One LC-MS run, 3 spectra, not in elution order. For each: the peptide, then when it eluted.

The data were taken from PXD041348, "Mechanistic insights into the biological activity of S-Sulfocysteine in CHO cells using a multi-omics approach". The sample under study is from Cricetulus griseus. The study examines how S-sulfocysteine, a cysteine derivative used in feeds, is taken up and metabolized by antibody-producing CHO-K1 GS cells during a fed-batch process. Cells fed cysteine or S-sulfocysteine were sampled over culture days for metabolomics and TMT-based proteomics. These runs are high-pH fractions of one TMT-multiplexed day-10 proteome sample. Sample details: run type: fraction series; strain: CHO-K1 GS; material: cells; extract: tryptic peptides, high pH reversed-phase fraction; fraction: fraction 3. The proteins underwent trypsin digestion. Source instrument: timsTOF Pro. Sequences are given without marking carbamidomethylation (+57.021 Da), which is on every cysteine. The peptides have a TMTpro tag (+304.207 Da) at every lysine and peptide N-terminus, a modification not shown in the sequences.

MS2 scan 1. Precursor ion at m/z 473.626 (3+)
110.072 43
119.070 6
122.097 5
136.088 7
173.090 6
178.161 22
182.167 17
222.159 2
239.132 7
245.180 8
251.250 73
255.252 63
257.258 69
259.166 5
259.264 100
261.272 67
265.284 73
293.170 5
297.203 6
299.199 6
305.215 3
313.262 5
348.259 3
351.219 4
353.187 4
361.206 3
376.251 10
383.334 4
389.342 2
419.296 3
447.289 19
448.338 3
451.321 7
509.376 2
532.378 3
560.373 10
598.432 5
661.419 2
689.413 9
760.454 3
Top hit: AALEAAHK
Assignment confidence: 99%
Peaks accounted for:
110.072 43 immonium H
119.070 6 unknown
122.097 5 unknown
136.088 7 unknown
173.090 6 unknown
178.161 22 unknown
182.167 17 unknown
222.159 2 unknown
239.132 7 unknown
245.180 8 unknown
251.250 73 unknown
255.252 63 unknown
257.258 69 unknown
259.166 5 unknown
259.264 100 unknown
261.272 67 unknown
265.284 73 unknown
293.170 5 unknown
297.203 6 unknown
299.199 6 unknown
305.215 3 intact tag
313.262 5 unknown
348.259 3 a1
351.219 4 unknown
353.187 4 unknown
361.206 3 unknown
376.251 10 b1
383.334 4 unknown
389.342 2 unknown
419.296 3 a2
447.289 19 b2
448.338 3 unknown
451.321 7 y1
509.376 2 unknown
532.378 3 a3
560.373 10 b3
598.432 5 unknown
661.419 2 a4
689.413 9 b4
760.454 3 b5
tR = 59.8 min

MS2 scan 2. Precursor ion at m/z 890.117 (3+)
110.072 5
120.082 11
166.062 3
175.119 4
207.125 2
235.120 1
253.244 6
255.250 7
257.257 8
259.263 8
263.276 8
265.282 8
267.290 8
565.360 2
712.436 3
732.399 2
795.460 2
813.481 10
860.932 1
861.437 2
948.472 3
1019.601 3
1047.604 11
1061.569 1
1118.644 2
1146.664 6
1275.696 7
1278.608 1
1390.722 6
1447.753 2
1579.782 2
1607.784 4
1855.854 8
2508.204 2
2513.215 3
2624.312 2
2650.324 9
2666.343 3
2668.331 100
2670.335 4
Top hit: FIFTPHVEDGCLSENTTLQR
Assignment confidence: 99%
Peaks accounted for:
110.072 5 immonium H
120.082 11 immonium F
166.062 3 unknown
175.119 4 y1
207.125 2 unknown
235.120 1 unknown
253.244 6 unknown
255.250 7 unknown
257.257 8 unknown
259.263 8 unknown
263.276 8 unknown
265.282 8 unknown
267.290 8 unknown
565.360 2 b2
712.436 3 b3
732.399 2 y6
795.460 2 b4-H2O
813.481 10 b4
860.932 1 b12++
861.437 2 y7
948.472 3 y8
1019.601 3 a6
1047.604 11 b6
1061.569 1 y9
1118.644 2 unknown
1146.664 6 b7
1275.696 7 b8
1278.608 1 y11
1390.722 6 b9
1447.753 2 b10
1579.782 2 a11
1607.784 4 b11
1855.854 8 y16
2508.204 2 unknown
2513.215 3 unknown
2624.312 2 unknown
2650.324 9 unknown
2666.343 3 unknown
2668.331 100 precursor
2670.335 4 unknown
tR = 122.5 min

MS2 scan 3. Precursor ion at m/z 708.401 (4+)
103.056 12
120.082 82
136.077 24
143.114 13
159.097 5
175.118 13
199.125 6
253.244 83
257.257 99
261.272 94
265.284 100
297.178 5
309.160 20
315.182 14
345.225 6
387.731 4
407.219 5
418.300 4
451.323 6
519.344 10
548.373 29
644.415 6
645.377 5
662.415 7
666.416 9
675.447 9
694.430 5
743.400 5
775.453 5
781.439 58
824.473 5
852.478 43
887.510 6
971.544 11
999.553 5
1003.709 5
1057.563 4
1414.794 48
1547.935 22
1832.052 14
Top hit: ITFDAFPGEPDKELNPK
Assignment confidence: 99%
Peaks accounted for:
103.056 12 unknown
120.082 82 immonium F
136.077 24 unknown
143.114 13 unknown
159.097 5 unknown
175.118 13 unknown
199.125 6 unknown
253.244 83 unknown
257.257 99 unknown
261.272 94 unknown
265.284 100 unknown
297.178 5 unknown
309.160 20 unknown
315.182 14 unknown
345.225 6 unknown
387.731 4 unknown
407.219 5 unknown
418.300 4 b1
451.323 6 y1
519.344 10 b2
548.373 29 y2
644.415 6 unknown
645.377 5 y3-NH3
662.415 7 y3
666.416 9 b3
675.447 9 unknown
694.430 5 unknown
743.400 5 unknown
775.453 5 unknown
781.439 58 b4
824.473 5 unknown
852.478 43 b5
887.510 6 y5-NH3
971.544 11 unknown
999.553 5 b6
1003.709 5 unknown
1057.563 4 unknown
1414.794 48 unknown
1547.935 22 unknown
1832.052 14 y11
tR = 130.7 min